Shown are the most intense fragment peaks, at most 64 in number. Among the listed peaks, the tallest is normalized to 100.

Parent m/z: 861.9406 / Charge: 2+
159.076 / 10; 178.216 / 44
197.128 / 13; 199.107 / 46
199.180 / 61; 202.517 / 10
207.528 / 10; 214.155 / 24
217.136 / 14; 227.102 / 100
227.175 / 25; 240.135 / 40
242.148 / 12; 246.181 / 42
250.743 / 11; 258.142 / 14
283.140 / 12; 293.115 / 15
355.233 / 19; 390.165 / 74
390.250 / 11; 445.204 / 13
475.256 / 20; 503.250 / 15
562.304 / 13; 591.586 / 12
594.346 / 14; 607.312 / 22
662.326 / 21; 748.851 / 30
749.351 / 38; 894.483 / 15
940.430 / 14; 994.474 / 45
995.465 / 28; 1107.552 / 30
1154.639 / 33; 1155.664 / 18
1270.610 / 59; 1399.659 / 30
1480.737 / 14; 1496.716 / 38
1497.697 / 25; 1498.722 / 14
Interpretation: ILPEYLSNWTMEKV (prob. 0.99)
PTMs: none
Molecular formula: C80H123N17O23S
Calculated monoisotopic mass: 1721.8698 Da
Explained intensity: 43%
Cleavages seen: 7 of 13
Source protein: Apoptosis-inducing factor 1, mitochondrial (AIFM1, O95831)
Protein positions: 343-356
Order not shown by the fragments: S7-W9, T10-E12, K13-V14
Peak identities:
ion	m/z
y2	246.181
y5	607.312
y8	994.474
y9	1107.552
y10	1270.610
y11	1399.659
y12	1496.716
y12^2+	748.851
b2	227.175
a2	199.180
internal-PEY	390.165
internal-LPEY	503.250
y12^2+ iso1	749.351

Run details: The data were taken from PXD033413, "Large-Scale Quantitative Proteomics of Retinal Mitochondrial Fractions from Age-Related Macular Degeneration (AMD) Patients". The material is from Homo sapiens. Recorded for this sample: material: retinal pigment epithelium, organelle-enriched fraction; clinical group: early AMD (Minnesota Grading System stage 2). The enzyme used for digestion was trypsin. Instrument: Orbitrap Fusion Lumos.